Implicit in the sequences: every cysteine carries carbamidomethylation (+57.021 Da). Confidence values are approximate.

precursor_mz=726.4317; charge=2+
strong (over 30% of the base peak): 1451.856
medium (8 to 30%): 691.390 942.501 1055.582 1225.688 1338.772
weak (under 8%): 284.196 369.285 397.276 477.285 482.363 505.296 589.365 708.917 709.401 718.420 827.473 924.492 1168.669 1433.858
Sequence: ILGLLDTHLK[Lactyl]TR (0.85)
Modified residues: lactylation on K10
Chemical formula: C65H114N18O19
Theoretical neutral mass: 1450.8508 Da
Error: -1.3 ppm
Matched intensity: 83%
Bond coverage: 7 of 11
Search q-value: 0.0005
Protein: Elongation factor 1-gamma (Eef1g, Q9D8N0)
Residues: 138-149
Protein's organism: Mus musculus
Neutral mass: 1450.849 Da
Order not shown by the fragments: T7-H8, L9-R12
Fragment matches:
284.196,b3
589.365,y4
709.401,y5-NH3
827.473,y6
924.492,y7-H2O
942.501,y7
1055.582,y8
1168.669,y9
1225.688,y10
1338.772,y11
1451.856,prec

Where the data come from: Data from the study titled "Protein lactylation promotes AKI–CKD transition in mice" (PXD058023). Organism: Mus musculus. Recorded for this sample: material: kidney. Digest: trypsin. Mass spectrometer: timsTOF Pro. Multiply charged fragments may be listed at their singly charged m/z, since the data were charge-deconvoluted.